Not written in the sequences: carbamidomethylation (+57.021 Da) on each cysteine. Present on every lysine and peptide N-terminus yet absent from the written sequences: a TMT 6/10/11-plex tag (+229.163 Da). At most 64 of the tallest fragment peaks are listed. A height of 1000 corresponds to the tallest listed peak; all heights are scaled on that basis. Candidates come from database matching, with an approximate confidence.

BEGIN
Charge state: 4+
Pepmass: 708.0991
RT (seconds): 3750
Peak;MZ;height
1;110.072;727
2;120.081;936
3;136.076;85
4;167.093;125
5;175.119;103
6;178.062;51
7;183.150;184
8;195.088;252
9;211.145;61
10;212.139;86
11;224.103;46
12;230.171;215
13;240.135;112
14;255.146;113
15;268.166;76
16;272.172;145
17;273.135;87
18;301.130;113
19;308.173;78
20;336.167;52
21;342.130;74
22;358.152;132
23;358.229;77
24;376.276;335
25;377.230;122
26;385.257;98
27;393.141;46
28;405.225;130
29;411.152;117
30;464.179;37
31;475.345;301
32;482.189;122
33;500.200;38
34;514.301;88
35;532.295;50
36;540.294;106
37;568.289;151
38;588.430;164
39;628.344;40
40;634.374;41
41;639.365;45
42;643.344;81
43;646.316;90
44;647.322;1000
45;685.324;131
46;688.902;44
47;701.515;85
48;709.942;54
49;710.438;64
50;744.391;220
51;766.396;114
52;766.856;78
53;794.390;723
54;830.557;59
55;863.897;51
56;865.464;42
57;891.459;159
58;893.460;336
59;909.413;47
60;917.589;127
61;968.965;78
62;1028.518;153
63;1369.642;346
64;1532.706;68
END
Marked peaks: 175.119 y_1+ | 272.172 y_2+ | 385.257 y_3+ | 514.301 y_4+ | 643.344 y_5+ | 744.391 y_6+ | 891.459 y_7+ | 1028.518 y_8+ | 1369.642 y_11+ | 685.324 y_11++ | 1532.706 y_12+ | 766.856 y_12++ | 863.897 y_14++ | 968.965 y_16++ | 646.316 y_16+++ | 358.229 b_1+ | 532.295 b_3+ | 647.322 b_4+ | 794.390 b_5+ | 893.460 b_6+ | 255.146 y_2-NH3+ | 766.396 a_5+ | 865.464 a_6+ | 167.093 internal-GH-CO | 183.150 internal-PL-CO | 195.088 internal-GH | 211.145 internal-PL | 268.166 internal-PLG | 273.135 internal-HY-CO | 301.130 internal-HY | 308.173 internal-LGH | 342.130 internal-PED | 358.152 internal-GHY | 405.225 internal-PLGH | 568.289 internal-PLGHY | 110.072 immonium H | 120.081 immonium F | 136.076 immonium Y | 230.171 tag ion
Interpretation: QSSDFVPLGHYPEDHFTEEIPR
Reliability: very high
Modified residues: only the fixed ones | Calculated monoisotopic mass: 2828.3609 Da | Precursor mass error: +2.3 ppm | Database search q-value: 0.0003 | Neutral mass: 2828.367 Da | Stretches of unproven order: P7-L8, G9-H10, P12-D14

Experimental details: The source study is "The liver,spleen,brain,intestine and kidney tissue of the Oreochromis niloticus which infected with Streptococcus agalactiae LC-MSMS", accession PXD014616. The biological material was derived from Oreochromis niloticus niloticus. Sample details: fraction: 5. The proteins were cleaved with trypsin. Acquired on Q Exactive with HCD.